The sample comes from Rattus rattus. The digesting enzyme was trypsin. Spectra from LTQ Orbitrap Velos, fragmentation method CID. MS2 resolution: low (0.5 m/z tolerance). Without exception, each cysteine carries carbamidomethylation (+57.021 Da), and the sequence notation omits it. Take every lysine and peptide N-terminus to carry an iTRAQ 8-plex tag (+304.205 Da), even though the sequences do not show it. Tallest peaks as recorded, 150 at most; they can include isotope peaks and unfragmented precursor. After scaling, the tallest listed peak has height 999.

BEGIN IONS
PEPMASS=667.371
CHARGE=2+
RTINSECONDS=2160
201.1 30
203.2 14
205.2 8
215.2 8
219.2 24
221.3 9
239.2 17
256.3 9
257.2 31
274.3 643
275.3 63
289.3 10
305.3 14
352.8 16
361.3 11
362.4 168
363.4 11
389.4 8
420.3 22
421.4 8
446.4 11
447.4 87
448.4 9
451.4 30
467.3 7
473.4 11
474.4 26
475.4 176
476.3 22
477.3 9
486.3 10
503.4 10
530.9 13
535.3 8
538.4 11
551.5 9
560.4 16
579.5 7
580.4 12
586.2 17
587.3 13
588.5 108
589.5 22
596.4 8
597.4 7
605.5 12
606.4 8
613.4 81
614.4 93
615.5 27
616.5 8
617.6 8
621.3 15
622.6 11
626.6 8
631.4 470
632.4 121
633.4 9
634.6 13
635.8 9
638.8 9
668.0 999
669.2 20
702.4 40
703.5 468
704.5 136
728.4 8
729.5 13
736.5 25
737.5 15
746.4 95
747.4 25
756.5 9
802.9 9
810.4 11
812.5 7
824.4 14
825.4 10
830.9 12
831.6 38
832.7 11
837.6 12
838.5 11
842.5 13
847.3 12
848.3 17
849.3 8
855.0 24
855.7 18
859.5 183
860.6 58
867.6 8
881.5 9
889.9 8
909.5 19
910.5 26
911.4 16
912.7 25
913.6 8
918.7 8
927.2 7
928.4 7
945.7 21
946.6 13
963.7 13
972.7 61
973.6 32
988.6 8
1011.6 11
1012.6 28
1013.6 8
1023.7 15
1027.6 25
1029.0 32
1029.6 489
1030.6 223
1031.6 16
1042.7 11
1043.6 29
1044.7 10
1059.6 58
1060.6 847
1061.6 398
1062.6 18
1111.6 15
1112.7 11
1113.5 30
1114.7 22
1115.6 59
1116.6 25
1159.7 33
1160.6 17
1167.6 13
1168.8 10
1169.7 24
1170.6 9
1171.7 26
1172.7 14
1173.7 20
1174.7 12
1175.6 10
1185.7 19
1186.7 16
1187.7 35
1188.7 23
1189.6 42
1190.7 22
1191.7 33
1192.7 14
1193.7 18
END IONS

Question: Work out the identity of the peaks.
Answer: 274.3 y2, 631.4 y5, 746.4 y6, 859.5 y7, 972.7 y8, 362.4 b1, 475.4 b2, 588.5 b3, 703.5 b4, 831.6 b5, 945.7 b6, 1060.6 b7, 1159.7 b8, 257.2 y2-NH3, 613.4 y5-H2O, 614.4 y5-NH3, 1043.6 b7-NH3, 447.4 a2, 363.4 b1 isotope, 476.3 b2 isotope, 589.5 b3 isotope, 615.5 y5-NH3 isotope, 632.4 y5 isotope, 704.5 b4 isotope, 747.4 y6 isotope, 832.7 b5 isotope, 860.6 y7 isotope, 946.6 b6 isotope, 973.6 y8 isotope, 1044.7 b7-NH3 isotope, 1061.6 b7 isotope, 1160.6 b8 isotope

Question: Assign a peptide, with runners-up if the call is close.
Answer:
#1 GILDQNDVR (99%)